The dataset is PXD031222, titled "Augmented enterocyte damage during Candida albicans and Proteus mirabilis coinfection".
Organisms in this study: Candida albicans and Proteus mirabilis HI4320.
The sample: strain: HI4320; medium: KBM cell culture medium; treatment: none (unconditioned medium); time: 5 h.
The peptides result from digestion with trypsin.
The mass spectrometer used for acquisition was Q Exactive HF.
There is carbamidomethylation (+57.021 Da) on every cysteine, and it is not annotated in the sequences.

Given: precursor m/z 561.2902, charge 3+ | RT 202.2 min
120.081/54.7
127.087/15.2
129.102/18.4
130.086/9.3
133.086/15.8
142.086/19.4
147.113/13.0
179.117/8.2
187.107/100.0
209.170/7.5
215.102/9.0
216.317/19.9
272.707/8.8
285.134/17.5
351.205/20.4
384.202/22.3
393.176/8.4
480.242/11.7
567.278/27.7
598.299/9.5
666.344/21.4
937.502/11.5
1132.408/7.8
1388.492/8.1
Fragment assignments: 147.113 (y1 +K), 351.205 (y3 +GF), 480.242 (y4 +E), 567.278 (y5 +S), 666.344 (y6 +V), 937.502 (y9 +SAI), 215.102 (b2 +DV), 598.299 (b5 +FVH), 129.102 (y1-H2O), 130.086 (y1-NH3), 187.107 (a2), 285.134 (int. HF), 384.202 (int. FVH), 120.081 (Imm-F)
Sequence: DVFVHFSAIVSEGFK
Assignment confidence: 99%
PTMs: none
Molecular formula: C80H116N18O22
Intensity explained: 74%
Bond coverage: 8 of 14
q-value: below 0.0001
Protein: Cold shock protein (cspE, B4EUZ9)
Protein's organism: Proteus mirabilis
Neutral mass: 1680.849 Da
Stretches of unproven order: D1-V2, F3-H5, S7-I9, G13-F14